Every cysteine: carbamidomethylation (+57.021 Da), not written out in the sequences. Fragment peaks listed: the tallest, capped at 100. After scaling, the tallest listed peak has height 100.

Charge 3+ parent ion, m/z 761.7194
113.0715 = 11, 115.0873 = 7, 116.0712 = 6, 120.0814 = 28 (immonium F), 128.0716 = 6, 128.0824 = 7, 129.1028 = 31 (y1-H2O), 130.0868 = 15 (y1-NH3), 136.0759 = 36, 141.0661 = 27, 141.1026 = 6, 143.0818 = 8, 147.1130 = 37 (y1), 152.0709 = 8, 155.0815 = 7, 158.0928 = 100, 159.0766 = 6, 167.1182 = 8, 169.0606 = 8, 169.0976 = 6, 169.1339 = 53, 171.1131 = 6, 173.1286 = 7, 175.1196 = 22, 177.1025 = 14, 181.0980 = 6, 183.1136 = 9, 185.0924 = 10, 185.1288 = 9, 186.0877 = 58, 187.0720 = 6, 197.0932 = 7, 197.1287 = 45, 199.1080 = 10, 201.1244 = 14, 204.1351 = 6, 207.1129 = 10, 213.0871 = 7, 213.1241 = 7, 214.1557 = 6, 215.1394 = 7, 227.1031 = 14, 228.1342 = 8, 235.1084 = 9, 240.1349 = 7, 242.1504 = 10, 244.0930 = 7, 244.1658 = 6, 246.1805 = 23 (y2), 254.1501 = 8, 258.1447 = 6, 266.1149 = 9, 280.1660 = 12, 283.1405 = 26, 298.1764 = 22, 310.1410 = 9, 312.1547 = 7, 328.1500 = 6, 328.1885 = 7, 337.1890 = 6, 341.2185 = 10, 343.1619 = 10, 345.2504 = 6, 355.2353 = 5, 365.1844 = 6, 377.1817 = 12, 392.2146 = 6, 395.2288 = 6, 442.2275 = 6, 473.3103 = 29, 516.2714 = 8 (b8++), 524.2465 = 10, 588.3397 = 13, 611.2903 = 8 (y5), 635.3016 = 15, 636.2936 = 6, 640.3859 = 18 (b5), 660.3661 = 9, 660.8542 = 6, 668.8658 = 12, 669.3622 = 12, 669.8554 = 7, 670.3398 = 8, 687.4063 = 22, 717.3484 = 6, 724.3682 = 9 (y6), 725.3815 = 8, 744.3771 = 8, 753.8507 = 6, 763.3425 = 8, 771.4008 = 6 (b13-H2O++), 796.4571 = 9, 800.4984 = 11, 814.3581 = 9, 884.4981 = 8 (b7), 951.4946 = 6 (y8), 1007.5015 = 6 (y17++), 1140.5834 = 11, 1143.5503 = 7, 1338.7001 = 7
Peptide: IRQELPFM(ox)ATENIIM(diox)AMVK
Conf.: very weak
Could also be: IRQELPFM(ox)ATENIIMAM(diox)VK [very weak]
Neutral mass: 2282.136 Da

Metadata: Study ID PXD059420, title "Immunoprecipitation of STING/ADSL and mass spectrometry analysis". The sample was prepared from Homo sapiens. The sample: strain: BT-549; material: cells; genotype: Flag-STING expression; treatment: anti-Flag immunoprecipitation. The proteins underwent trypsin digestion. Tandem mass spectra were obtained on LTQ Orbitrap Elite by means of HCD fragmentation.